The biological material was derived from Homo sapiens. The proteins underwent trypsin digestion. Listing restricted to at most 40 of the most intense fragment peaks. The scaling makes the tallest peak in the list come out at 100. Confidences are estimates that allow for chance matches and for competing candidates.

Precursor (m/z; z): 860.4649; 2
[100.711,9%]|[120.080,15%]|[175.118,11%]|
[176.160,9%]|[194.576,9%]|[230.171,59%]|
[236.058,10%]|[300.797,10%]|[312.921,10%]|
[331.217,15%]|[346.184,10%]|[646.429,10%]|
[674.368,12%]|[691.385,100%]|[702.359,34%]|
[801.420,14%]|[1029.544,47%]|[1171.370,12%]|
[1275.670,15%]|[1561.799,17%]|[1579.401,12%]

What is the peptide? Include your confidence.
[TMT6plex]-TNQEVLDFVVGGGR - 99%

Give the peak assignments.
691.385 is y7; 230.171 is intact tag; 1029.544 is b7; 702.359 is b4; 1275.670 is b9; 120.080 is Imm-F; 331.217 is b1; 801.420 is b5; 674.368 is y7-NH3; 175.118 is y1; 346.184 is y4